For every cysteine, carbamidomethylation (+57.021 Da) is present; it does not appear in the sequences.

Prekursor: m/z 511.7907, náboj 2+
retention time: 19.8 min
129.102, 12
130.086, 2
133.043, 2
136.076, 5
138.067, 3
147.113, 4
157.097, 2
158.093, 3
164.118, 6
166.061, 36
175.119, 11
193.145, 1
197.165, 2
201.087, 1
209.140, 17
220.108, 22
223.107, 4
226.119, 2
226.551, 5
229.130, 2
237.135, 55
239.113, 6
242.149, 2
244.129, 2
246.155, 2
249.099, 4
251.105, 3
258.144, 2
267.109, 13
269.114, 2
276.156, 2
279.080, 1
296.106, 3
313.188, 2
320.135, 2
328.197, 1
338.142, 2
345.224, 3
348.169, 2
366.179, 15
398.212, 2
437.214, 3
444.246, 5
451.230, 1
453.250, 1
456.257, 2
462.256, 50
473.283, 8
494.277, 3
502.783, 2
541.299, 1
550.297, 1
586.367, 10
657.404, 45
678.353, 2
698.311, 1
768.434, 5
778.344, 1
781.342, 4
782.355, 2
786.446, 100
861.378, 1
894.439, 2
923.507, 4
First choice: VHEAIQVAR
Estimated probability: 99%
Monoisotopic mass: 1021.5669 Da; Mass error: -0.0 ppm; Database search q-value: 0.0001; Residues whose order the peaks leave open: none
Assignments:
  158.093 y1-NH3
  175.119 y1
  201.087 int EA
  209.140 a2
  229.130 y2-NH3
  237.135 b2
  239.113 int HE-CO
  242.149 int IQ
  246.155 y2
  249.099 int HE-H2O
  267.109 int HE
  313.188 int AIQ
  328.197 y3-NH3
  345.224 y3
  348.169 b3-H2O
  366.179 b3
  437.214 b4
  451.230 int HEAI
  453.250 y8-H2O^2
  456.257 y4-NH3
  462.256 y8^2
  473.283 y4
  502.783 prec-H2O^2
  550.297 b5
  586.367 y5
  657.404 y6
  678.353 b6
  768.434 y7-H2O
  786.446 y7
  923.507 y8

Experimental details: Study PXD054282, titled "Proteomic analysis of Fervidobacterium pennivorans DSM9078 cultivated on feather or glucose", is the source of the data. Sample organism: Fervidobacterium pennivorans DSM 9078. Recorded for this sample: strain: DSM 9078; genome: CP003260. The proteins underwent trypsin digestion. Instrument of acquisition: Orbitrap Exploris 480.